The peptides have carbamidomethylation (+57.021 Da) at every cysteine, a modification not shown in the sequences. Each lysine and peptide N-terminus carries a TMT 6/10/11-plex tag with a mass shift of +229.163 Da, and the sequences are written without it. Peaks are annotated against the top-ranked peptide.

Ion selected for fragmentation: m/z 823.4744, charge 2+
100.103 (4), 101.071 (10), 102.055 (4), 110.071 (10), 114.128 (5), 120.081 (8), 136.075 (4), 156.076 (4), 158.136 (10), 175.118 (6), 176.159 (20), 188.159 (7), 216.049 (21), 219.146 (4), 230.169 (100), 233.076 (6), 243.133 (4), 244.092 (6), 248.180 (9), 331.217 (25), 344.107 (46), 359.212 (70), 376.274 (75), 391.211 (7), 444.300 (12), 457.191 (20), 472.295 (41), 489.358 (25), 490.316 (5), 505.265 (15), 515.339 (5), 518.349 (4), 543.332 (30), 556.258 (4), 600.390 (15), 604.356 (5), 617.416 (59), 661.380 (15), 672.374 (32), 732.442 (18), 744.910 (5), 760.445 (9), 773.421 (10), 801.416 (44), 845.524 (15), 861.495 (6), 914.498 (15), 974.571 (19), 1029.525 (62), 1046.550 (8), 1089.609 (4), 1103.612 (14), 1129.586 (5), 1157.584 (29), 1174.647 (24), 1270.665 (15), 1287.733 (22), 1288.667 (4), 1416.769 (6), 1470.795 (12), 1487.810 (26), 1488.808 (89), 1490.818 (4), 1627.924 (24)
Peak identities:
  376.274 y1 +K
  489.358 y2 +I
  617.416 y3 +Q
  732.442 y4 +D
  845.524 y5 +L
  974.571 y6 +E
  1103.612 y7 +E
  1174.647 y8 +A
  1287.733 y9 +L
  359.212 b1 +E
  472.295 b2 +L
  543.332 b3 +A
  672.374 b4 +E
  801.416 b5 +E
  914.498 b6 +L
  1029.525 b7 +D
  1157.584 b8 +Q
  1270.665 b9 +I
  600.390 y3-NH3
  331.217 a1
  444.300 a2
  515.339 a3
  773.421 a5
  1129.586 a8
  243.133 int EL
  244.092 int DQ
  101.071 Imm-Q
  102.055 Imm-E
  230.169 tag ion
Interpretation: ELAEELDQIK
Assignment confidence: 99%
Other candidates: none in contention
Elemental formula: C67[13C]8H126N14[15N]2O24
Residues the ladder does not order: none

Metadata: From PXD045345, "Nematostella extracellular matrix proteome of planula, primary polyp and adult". The sample was sourced from Nematostella vectensis. Conditions of this sample: material: decellularized mesoglea (extracellular matrix). Enzyme used for proteolysis: trypsin. These spectra were measured on Q Exactive.